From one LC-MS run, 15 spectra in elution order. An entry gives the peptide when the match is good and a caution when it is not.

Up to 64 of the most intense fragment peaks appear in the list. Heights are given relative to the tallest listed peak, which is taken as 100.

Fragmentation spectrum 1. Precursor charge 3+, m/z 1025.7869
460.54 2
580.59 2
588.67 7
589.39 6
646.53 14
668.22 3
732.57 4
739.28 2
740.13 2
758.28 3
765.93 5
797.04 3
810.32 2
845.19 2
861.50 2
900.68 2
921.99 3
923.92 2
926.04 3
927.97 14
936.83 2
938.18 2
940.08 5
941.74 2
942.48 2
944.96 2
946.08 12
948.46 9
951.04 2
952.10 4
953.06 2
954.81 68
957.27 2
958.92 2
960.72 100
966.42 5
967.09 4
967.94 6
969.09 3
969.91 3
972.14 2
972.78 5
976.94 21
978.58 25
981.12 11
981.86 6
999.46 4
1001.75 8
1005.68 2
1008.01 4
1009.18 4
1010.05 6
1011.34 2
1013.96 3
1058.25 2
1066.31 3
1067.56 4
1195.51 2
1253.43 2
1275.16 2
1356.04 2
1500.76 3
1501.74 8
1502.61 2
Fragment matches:
460.54 y4++
646.53 y7++
732.57 y9++
797.04 y10++
926.04 y12++
960.72 y13-H3PO4++
1195.51 y17-H3PO4++
Interpretation: [TMT6plex]-TGVTS[Phospho]TSDS[Phospho]EEEGDDQEGEK[TMT6plex]K[TMT6plex]
Posterior probability: 0.25
Competing matches: [TMT6plex]-TGVT[Phospho]STSDS[Phospho]EEEGDDQEGEK[TMT6plex]K[TMT6plex] - 0.15; [TMT6plex]-TGVTST[Phospho]SDS[Phospho]EEEGDDQEGEK[TMT6plex]K[TMT6plex] - 0.15; [TMT6plex]-T[Phospho]GVTSTSDS[Phospho]EEEGDDQEGEK[TMT6plex]K[TMT6plex] - 0.10
Too few site-determining ions to place the modification firmly.

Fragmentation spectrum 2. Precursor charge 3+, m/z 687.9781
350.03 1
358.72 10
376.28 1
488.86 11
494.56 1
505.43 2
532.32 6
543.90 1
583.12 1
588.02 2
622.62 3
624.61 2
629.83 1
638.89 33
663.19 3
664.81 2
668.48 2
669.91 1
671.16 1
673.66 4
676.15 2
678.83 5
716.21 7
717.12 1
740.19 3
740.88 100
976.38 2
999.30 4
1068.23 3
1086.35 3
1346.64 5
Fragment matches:
358.72 y4++
488.86 y6++
532.32 y7++
976.38 y6
999.30 b6
1068.23 b7-H2O
1086.35 b7
1346.64 b9
Interpretation: [TMT6plex]-SES[Phospho]PC[Carbamidomethyl]ESPYPNEK[TMT6plex]
Posterior probability: 0.75
Competing matches: [TMT6plex]-S[Phospho]ESPC[Carbamidomethyl]ESPYPNEK[TMT6plex] - 0.10
Too few site-determining ions to place the modification firmly.

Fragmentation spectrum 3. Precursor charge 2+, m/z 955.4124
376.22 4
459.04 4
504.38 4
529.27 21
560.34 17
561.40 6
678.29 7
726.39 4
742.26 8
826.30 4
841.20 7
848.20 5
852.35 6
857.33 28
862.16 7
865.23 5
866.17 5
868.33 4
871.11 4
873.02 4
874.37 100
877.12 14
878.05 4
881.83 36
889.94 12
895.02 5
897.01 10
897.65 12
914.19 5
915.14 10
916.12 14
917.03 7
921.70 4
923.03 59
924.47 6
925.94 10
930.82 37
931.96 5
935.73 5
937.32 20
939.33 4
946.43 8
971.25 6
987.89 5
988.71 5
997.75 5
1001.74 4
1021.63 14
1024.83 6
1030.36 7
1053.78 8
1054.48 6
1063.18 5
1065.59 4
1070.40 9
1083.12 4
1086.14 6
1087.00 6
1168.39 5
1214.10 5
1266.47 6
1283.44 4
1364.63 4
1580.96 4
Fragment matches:
529.27 b3
726.39 b5-H3PO4
742.26 y6
841.20 b6-H3PO4
857.33 y7
939.33 b6
946.43 precursor-H2O++
971.25 y8
1070.40 b8-H3PO4
1168.39 b8
1283.44 y11-H3PO4
Interpretation: [TMT6plex]-ALDQS[Phospho]DNDM[Oxidation]SAVYR
Posterior probability: 0.90

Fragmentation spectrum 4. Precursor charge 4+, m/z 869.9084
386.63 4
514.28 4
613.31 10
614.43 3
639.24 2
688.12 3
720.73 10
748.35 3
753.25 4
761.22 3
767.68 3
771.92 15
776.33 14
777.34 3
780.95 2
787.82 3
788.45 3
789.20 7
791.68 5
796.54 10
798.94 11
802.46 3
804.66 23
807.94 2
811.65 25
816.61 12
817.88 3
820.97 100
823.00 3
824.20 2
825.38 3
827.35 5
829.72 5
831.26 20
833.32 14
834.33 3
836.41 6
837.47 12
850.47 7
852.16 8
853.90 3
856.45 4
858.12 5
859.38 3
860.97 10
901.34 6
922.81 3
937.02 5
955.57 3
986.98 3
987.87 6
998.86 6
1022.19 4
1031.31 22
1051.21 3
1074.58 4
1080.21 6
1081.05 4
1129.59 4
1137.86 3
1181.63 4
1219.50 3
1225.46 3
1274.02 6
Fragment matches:
613.31 b5
614.43 b5 13C
720.73 y16+++ or y17-H3PO4+++
776.33 b6
777.34 b6 13C
820.97 y19+++
833.32 b7
834.33 b7 13C
937.02 y14-H3PO4++
1031.31 b25+++ or y16-H3PO4++
1129.59 y17++
1181.63 y19-H3PO4++
1219.50 b11
Interpretation: [TMT6plex]-TGGPAYGPSSDVSTASETES[Phospho]EK[TMT6plex]REEPNR
Posterior probability: 0.35
Competing matches: [TMT6plex]-TGGPAYGPSSDVSTAS[Phospho]ETESEK[TMT6plex]REEPNR - 0.30; [TMT6plex]-TGGPAYGPSSDVSTASET[Phospho]ESEK[TMT6plex]REEPNR - 0.15; [TMT6plex]-TGGPAYGPSSDVS[Phospho]TASETESEK[TMT6plex]REEPNR - 0.05
Too few site-determining ions to place the modification firmly.

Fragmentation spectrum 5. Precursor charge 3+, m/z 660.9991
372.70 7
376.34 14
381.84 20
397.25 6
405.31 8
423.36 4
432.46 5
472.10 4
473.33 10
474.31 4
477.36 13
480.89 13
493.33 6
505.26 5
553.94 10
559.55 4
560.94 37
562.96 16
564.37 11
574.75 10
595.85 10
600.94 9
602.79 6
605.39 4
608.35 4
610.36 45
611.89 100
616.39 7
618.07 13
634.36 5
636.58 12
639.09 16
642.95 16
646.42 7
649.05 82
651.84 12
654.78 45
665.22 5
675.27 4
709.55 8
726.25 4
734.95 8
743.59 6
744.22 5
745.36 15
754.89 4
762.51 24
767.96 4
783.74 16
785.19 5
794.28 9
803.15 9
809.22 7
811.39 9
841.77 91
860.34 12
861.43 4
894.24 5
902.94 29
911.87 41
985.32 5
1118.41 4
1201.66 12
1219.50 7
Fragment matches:
376.34 y1
381.84 y5++
432.46 y6++
477.36 y2
480.89 y7-H2O++
564.37 y3
608.35 b4
610.36 b9++
709.55 b11++
762.51 y5
1118.41 b8
1201.66 b9-H2O
1219.50 b9
Interpretation: [TMT6plex]-SPPPES[Phospho]VDTPTSTK[TMT6plex]
Posterior probability: 0.75
Competing matches: [TMT6plex]-S[Phospho]PPPESVDTPTSTK[TMT6plex] - 0.20
Too few site-determining ions to place the modification firmly.

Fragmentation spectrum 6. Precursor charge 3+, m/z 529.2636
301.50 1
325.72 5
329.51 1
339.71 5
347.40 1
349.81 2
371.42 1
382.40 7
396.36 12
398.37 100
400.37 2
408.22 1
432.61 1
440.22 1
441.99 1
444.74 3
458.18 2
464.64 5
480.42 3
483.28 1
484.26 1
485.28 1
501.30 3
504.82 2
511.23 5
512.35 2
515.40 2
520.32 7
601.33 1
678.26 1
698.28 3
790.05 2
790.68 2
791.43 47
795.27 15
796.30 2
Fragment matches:
398.37 y7++
698.28 y6
791.43 b5
795.27 y7
796.30 y7 13C
Interpretation: [TMT6plex]-SS[Phospho]PPLPPPAEER
Posterior probability: 0.80
Competing matches: [TMT6plex]-S[Phospho]SPPLPPPAEER - 0.15
Too few site-determining ions to place the modification firmly.

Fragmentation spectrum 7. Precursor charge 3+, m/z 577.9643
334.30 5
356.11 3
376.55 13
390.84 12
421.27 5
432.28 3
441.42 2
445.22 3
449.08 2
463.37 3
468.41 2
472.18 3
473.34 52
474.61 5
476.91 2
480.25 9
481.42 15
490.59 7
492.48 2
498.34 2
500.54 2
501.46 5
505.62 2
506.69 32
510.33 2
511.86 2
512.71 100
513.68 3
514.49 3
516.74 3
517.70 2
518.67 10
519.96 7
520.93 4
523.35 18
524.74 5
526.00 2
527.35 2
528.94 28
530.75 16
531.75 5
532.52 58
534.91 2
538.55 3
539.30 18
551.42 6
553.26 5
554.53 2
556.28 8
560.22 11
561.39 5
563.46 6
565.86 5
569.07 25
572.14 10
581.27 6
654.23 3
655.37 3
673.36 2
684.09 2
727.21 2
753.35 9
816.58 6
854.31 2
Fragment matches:
334.30 b4-H3PO4++
390.84 b5-H3PO4++
441.42 b6-H3PO4++
473.34 y2
481.42 b6-H2O++
530.75 b7-H2O++
556.28 y3-H3PO4
572.14 precursor-H2O+++
753.35 y4
Interpretation: [TMT6plex]-DRPS[Phospho]LTVT[Phospho]PK[TMT6plex]
Posterior probability: 0.85
Competing matches: [TMT6plex]-DRPS[Phospho]LT[Phospho]VTPK[TMT6plex] - 0.10
Too few site-determining ions to place the modification firmly.

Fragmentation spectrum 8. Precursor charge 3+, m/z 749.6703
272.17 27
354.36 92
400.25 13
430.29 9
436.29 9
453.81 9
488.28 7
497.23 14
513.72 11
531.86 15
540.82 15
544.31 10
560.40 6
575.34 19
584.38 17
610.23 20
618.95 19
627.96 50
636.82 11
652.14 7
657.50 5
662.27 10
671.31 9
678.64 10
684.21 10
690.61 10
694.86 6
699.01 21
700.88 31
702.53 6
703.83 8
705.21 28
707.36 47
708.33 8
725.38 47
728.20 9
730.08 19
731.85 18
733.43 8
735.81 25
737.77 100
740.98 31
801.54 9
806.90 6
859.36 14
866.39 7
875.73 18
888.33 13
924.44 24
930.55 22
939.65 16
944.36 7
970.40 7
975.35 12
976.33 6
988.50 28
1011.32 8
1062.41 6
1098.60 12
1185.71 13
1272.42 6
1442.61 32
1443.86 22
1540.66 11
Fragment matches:
272.17 y2
354.36 y6++
400.25 y3
488.28 y8++
531.86 y9++
575.34 y10++
584.38 b9-H2O++
610.23 y5
618.95 y11++
627.96 b10-H2O++
636.82 b10++
662.27 y12++
671.31 b11-H2O++
703.83 y13-H2O++
707.36 y6
708.33 y6 13C
875.73 b15-H3PO4++
888.33 y7
924.44 b6 or b15++
939.65 b16-H3PO4++
975.35 y8
976.33 y8 13C
988.50 b16++
1011.32 b7
1062.41 y9
1098.60 b8
1272.42 b10
1442.61 b12-H3PO4
1540.66 b12
Interpretation: [TMT6plex]-EDFDSTSSSSST[Phospho]PPLQPR
Posterior probability: 0.60
Competing matches: [TMT6plex]-EDFDSTSSSSS[Phospho]TPPLQPR - 0.35
Too few site-determining ions to place the modification firmly.

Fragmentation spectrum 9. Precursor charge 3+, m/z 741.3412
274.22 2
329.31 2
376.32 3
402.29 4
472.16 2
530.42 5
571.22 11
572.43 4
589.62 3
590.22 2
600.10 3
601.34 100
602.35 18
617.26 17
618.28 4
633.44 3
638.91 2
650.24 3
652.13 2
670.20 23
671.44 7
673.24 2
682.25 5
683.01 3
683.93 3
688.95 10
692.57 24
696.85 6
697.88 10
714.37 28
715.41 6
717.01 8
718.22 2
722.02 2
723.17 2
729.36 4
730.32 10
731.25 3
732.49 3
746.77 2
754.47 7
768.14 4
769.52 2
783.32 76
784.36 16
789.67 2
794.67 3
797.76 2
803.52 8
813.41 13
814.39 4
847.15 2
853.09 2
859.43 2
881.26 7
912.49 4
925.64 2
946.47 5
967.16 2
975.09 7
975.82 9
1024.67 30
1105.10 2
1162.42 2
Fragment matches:
274.22 y2
402.29 y3
530.42 y4
617.26 y5
618.28 y5 13C
650.24 b4
682.25 b10++
697.88 b11-H3PO4++
730.32 y6
731.25 y6 13C
754.47 b12-H3PO4++
803.52 b12++
859.43 y7
975.09 b15++
975.82 b16-H3PO4++
1024.67 b16++
1162.42 b8
Interpretation: [TMT6plex]-SGYIS[Phospho]ESENSEISQQVR
Posterior probability: 0.50
Competing matches: [TMT6plex]-SGYISES[Phospho]ENSEISQQVR - 0.40
Too few site-determining ions to place the modification firmly.

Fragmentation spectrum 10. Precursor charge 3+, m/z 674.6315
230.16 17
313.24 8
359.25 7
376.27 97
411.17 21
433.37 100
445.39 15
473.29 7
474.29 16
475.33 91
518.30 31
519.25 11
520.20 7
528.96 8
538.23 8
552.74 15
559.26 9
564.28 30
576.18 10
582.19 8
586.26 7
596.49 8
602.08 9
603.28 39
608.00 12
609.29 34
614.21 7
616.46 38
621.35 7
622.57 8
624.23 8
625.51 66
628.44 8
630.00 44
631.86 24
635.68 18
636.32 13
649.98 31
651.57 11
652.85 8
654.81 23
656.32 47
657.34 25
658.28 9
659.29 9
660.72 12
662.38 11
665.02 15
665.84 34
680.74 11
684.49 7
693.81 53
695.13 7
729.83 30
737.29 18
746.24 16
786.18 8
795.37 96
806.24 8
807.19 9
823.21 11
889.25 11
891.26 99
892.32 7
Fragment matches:
359.25 y1-NH3
376.27 y1
411.17 b1
433.37 y2
445.39 b6-H3PO4++
518.30 y7++
538.23 b3-H3PO4
552.74 y8-H3PO4++
559.26 b8-H3PO4++
564.28 y3
596.49 y9-H3PO4++
602.08 y8++
636.32 b3
665.84 b9++
680.74 b10-H3PO4++
693.81 y10++
729.83 b10++
746.24 b11-H3PO4++
795.37 b11++
806.24 y12++
Interpretation: [TMT6plex]-T[Phospho]PQPSS[Phospho]PMDQMGK[TMT6plex]
Posterior probability: 0.95
Competing matches: [TMT6plex]-T[Phospho]PQPS[Phospho]SPMDQMGK[TMT6plex] - 0.05
Too few site-determining ions to place the modification firmly.

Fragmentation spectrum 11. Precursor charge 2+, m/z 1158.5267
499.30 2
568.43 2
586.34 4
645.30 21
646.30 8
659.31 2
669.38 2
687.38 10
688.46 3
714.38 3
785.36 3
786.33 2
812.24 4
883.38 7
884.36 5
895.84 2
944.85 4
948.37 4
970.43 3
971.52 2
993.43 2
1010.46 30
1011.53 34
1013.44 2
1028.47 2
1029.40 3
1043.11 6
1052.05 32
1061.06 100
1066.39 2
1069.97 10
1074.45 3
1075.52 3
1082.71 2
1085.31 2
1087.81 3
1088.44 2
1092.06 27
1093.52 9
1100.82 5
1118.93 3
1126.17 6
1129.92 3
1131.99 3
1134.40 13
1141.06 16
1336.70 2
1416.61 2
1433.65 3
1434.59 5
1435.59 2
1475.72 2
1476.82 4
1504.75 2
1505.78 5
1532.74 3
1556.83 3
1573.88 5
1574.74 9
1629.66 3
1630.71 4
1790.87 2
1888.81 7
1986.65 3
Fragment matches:
499.30 b3
568.43 b4-H2O
586.34 b4
645.30 y5
646.30 y5 13C
669.38 b5-H2O
687.38 b5
688.46 b5 13C
714.38 y6-H3PO4
785.36 y7-H3PO4
786.33 y7-H3PO4 13C
812.24 y6
883.38 y7
884.36 y7 13C
895.84 y17-H3PO4++
970.43 b8
971.52 b8 13C
1010.46 y9-H3PO4
1011.53 y8
1434.59 y13-H3PO4
1435.59 y13-H3PO4 13C
1476.82 a13
1504.75 b13
1532.74 y13
1573.88 b14-H3PO4
1629.66 y14
1790.87 y17-H3PO4
1888.81 y17
Interpretation: [TMT6plex]-TPASTPVSGT[Phospho]PQAS[Phospho]PMIER
Posterior probability: 0.90
Competing matches: [TMT6plex]-TPASTPVS[Phospho]GTPQAS[Phospho]PMIER - 0.05
Too few site-determining ions to place the modification firmly.

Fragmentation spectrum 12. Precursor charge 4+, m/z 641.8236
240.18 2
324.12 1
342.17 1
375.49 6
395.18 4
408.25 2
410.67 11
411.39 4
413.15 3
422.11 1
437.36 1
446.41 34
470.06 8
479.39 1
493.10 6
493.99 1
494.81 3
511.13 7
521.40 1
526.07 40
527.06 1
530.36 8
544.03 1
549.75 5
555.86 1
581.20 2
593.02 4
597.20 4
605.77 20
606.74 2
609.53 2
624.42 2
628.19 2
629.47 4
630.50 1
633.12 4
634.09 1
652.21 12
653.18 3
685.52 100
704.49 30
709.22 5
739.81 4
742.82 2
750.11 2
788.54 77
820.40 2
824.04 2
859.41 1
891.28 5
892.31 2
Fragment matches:
410.67 b9-H3PO4++
413.15 b4-H3PO4
446.41 b10-H3PO4++
493.10 b4-H2O
493.99 b4-H2O 13C
494.81 b11-H3PO4++
511.13 b4
526.07 y10+++
530.36 b12-H3PO4++
581.20 b6-H3PO4
605.77 y13+++
652.21 b7-H3PO4
653.18 b7-H3PO4 13C
685.52 y16+++
704.49 y8++
788.54 y10++
891.28 b10-H3PO4
892.31 b10-H3PO4 13C
Interpretation: [Acetyl]-S[Phospho]ETAPAAPAAPAPAEK[TMT6plex]T[Phospho]PVK[TMT6plex]
Posterior probability: 0.90
Competing matches: [Acetyl]-SET[Phospho]APAAPAAPAPAEK[TMT6plex]T[Phospho]PVK[TMT6plex] - 0.10
Too few site-determining ions to place the modification firmly.

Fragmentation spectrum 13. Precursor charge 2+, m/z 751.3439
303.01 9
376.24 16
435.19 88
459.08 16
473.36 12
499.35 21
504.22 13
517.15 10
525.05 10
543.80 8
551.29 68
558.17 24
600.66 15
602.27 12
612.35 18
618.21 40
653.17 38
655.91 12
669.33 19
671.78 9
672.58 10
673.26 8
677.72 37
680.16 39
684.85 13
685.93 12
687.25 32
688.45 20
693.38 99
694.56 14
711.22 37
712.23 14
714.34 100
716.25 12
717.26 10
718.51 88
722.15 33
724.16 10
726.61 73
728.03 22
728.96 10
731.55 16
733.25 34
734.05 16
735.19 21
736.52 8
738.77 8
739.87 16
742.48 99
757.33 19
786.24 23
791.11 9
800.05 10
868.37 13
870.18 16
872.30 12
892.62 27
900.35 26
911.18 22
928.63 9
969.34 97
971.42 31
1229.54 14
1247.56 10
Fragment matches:
303.01 b2
435.19 y3
504.22 y4-H3PO4
517.15 b4
543.80 y8++
551.29 y9-H3PO4++
602.27 y4
612.35 b5-H2O
618.21 y5-H3PO4
716.25 y5
742.48 precursor-H2O++
786.24 b6
872.30 y6
900.35 b7
969.34 b8-H3PO4
1229.54 b10-H3PO4
Interpretation: [Acetyl]-MEITIRNS[Phospho]PYR
Posterior probability: 0.98

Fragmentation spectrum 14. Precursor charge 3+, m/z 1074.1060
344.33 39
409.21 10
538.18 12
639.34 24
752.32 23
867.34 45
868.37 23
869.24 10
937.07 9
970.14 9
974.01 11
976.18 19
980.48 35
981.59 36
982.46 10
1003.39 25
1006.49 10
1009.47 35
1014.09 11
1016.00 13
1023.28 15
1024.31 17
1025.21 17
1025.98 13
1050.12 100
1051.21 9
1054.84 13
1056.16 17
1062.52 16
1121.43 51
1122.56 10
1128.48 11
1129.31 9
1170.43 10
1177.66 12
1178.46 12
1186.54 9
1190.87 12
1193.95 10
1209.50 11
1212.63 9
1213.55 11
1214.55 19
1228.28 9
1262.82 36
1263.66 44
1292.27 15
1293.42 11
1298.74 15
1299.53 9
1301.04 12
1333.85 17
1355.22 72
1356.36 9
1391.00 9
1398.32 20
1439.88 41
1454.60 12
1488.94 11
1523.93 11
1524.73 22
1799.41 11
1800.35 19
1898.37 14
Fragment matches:
344.33 b1
409.21 y3
538.18 y4 or b3
639.34 y5
752.32 y6
867.34 y7
868.37 y7 13C
980.48 y8
1062.52 y9-NH3 or b15-H2O++
1128.48 b17-H3PO4++
1170.43 b8
1177.66 b17++
1391.00 y22++
1523.93 b23++
Interpretation: [TMT6plex]-NPPPQDYES[Phospho]DDDS[Phospho]YEVLDLTEYAR
Posterior probability: 0.45
Competing matches: [TMT6plex]-NPPPQDYESDDDS[Phospho]Y[Phospho]EVLDLTEYAR - 0.15; [TMT6plex]-NPPPQDYES[Phospho]DDDSY[Phospho]EVLDLTEYAR - 0.10; [TMT6plex]-NPPPQDY[Phospho]ES[Phospho]DDDSYEVLDLTEYAR - 0.10
Too few site-determining ions to place the modification firmly.

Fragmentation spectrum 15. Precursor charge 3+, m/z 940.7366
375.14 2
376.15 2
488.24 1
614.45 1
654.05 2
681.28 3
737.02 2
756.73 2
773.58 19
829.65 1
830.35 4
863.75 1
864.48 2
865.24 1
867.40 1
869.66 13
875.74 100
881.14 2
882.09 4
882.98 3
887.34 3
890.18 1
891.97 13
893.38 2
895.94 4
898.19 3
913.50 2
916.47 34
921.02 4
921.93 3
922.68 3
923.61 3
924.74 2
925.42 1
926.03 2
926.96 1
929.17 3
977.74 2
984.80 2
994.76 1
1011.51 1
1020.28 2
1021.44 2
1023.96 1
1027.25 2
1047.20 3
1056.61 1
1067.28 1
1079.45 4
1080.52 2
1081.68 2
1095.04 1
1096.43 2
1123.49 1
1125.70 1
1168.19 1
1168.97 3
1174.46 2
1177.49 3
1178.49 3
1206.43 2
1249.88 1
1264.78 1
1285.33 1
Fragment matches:
773.58 y12++
864.48 y14-H3PO4++
887.34 y7-H2O
891.97 b13-H2O++
1174.46 b18-H3PO4++
1177.49 b9-H3PO4
Interpretation: [TMT6plex]-DTPAS[Phospho]VDS[Phospho]IPLEWDHDYDLSR
Posterior probability: 0.50
Competing matches: [TMT6plex]-DT[Phospho]PASVDS[Phospho]IPLEWDHDYDLSR - 0.35
Too few site-determining ions to place the modification firmly.

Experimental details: Source organism: Homo sapiens. Nuclear/cytosolic fractionation; LysC/trypsin digestion, TMT labelling and pooling, Fe-NTA phosphopeptide enrichment, high-pH reversed-phase fractionation (6 fractions); nanoLC on Accucore150 C18, Orbitrap Fusion Lumos, SPS-MS3 TMT. Experimental condition: strain: HEK293T; material: cells; extract: phosphopeptide enrichment (Fe-NTA); fraction: 3. Protein digestion was performed with trypsin. Peptides were fragmented with CID and the spectra were recorded on Orbitrap Fusion Lumos. Fragments were measured at unit resolution, so match them within 0.5 m/z.